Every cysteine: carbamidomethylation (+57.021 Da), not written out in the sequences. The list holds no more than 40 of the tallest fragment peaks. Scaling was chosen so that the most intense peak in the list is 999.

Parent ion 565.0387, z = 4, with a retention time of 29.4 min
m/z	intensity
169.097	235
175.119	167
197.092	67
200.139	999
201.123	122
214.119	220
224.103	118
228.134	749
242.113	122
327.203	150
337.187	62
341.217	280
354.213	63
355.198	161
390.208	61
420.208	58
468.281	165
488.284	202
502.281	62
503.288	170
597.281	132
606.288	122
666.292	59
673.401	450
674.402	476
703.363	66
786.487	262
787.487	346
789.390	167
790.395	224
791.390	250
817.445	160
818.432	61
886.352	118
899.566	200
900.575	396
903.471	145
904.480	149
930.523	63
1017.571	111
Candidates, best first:
  RYYGGCEVVDKIESLAIER (high)
Modifications: only the fixed ones
Molecular formula: C98H157N27O32S
Monoisotopic mass: 2256.1209 Da
Mass error: +2.1 ppm
Matched intensity: 10%
Protein: Serine hydroxymethyltransferase (glyA, P56089)
Protein positions: 60-78
Order not shown by the fragments: R1-G5, C6-E7, V8-K11, E13-L15, A16-E18
Labelled peaks: 488.284 (y4); 175.119 (y1); 817.445 (y7); 597.281 (b5); 886.352 (b7); 930.523 (y8)

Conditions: The sample: organism: Helicobacter pylori. Proteins were cut into peptides with trypsin.